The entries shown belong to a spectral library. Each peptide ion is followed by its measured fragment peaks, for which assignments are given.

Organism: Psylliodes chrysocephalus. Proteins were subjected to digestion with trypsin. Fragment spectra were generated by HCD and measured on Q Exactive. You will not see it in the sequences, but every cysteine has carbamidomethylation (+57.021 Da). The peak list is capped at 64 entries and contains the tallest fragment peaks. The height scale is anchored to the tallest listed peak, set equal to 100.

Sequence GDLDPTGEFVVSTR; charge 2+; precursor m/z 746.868
1092.57|100 y10 / 546.79|79 y10++ / 894.47|35 y8 / 661.37|32 / 229.12|26 internal DL / 708.40|22 y6
995.51|22 y9 / 286.14|20 b3 / 363.20|19 y3 / 401.17|18 b4 / 548.28|17 / 462.27|16 y4
175.12|16 y1 / 120.08|15 Imm-F / 295.14|15 / 267.15|15 / 729.39|13 / 136.08|13
561.34|12 y5 / 1207.59|12 y11 / 173.06|12 b2 / 728.41|12 / 491.26|11 / 199.11|9 internal PT
171.11|9 internal PT-CO / 228.14|9 / 272.17|8 / 129.10|8 / 837.45|8 y7 / 1098.55|7
407.28|7 / 186.61|7 / 147.11|7 / 633.37|7 / 258.14|6 a3 / 537.78|6 y10-H2O++
385.17|6 internal PTGE / 403.19|6 / 240.13|6 / 186.59|6 / 288.08|6 / 1074.56|6 y10-H2O
201.12|5 internal DL-CO / 604.30|5 y11++ / 532.24|5 internal PTGEF / 394.21|5 / 730.38|5 / 311.17|5
159.09|5 / 1193.62|5 / 327.20|5 / 702.39|5 / 110.07|4 / 501.27|4
1005.50|4 / 127.05|4 / 322.19|4 / 631.31|4 internal PTGEFV / 124.09|4 / 285.16|4
158.09|4 y1-NH3 / 316.16|4 / 502.26|4 / 244.17|4
Conf.: 99%